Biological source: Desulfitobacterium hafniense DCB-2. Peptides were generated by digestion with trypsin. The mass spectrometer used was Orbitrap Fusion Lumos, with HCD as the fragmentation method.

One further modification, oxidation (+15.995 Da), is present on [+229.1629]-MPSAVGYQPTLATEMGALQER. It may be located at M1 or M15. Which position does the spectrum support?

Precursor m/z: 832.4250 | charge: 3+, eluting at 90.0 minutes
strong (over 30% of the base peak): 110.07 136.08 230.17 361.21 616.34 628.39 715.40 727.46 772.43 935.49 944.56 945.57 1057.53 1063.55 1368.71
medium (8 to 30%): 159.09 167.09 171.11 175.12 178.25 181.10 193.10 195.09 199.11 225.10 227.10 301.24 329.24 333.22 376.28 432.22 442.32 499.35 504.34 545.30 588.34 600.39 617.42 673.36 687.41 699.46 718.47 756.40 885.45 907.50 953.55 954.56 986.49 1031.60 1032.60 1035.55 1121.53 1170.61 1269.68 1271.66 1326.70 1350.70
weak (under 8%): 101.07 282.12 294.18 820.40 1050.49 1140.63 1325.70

M15 fits b1 at 361.21, b5 at 715.40 and b6 at 772.43; the alternative, M1, fails to. Modified at M15: [+229.1629]-MPSAVGYQPTLATEM[+15.9949]GALQER.

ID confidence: confident, 98%
Explained peaks: b6 772.43; b4 616.34; Y immonium 136.08; cleaved tag 230.17; y13-CH4SO 1368.71; y10-CH4SO 1057.53; b5 715.40; b1 361.21; b7 935.49; b8 1063.55; y9-CH4SO 986.49; a7 907.50; y6 673.36; y7-CH4SO 756.40; a4 588.34; b3 545.30; y1 175.12; y8-CH4SO 885.45; a1 333.22; y11-CH4SO 1170.61; a5 687.41; a8 1035.55; y12-CH4SO 1271.66; y3 432.22; y10 1121.53; y9 1050.49; Q immonium 101.07; y7 820.40